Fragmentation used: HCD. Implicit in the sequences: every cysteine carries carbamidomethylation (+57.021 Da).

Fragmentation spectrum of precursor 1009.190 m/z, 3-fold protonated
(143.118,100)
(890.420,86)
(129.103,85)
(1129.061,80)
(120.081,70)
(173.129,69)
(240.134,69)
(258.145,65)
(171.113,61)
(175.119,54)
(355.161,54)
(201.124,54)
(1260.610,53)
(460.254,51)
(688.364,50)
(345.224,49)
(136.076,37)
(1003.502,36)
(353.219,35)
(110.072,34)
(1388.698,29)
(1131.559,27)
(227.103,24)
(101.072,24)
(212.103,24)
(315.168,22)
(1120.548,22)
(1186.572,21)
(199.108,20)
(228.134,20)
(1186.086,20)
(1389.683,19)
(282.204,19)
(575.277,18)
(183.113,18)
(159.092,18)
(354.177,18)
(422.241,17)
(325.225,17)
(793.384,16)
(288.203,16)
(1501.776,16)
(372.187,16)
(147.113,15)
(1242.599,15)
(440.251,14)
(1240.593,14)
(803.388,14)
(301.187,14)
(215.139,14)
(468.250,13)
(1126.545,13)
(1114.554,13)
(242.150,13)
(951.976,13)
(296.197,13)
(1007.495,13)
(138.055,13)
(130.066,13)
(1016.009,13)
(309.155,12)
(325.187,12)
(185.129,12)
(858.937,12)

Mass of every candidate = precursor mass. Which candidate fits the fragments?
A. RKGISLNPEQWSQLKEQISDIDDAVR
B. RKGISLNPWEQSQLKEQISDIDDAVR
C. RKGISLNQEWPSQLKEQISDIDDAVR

It is A, RKGISLNPEQWSQLKEQISDIDDAVR.

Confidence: confident
Identified fragments:
immonium Q	101.072
immonium W	159.092
y(1)	175.119
GIS-H2O internal	240.134
GIS internal	258.145
SLN internal	315.168
LNP internal	325.187
y(3)	345.224
PEQ internal	355.161
y(4)	460.254
y(5)	575.277
y(6)	688.364
y(7)	803.388
y(15)(2+)	858.937
y(8)	890.420
y(16)(2+)	951.976
y(9)	1003.502
y(17)-NH3(2+)	1007.495
y(17)(2+)	1016.009
y(10)-NH3	1114.554
y(19)-NH3(2+)	1120.548
y(19)(2+)	1129.061
y(10)	1131.559
y(20)(2+)	1186.086
y(21)(2+)	1242.599
y(11)	1260.610
y(12)	1388.698
y(13)	1501.776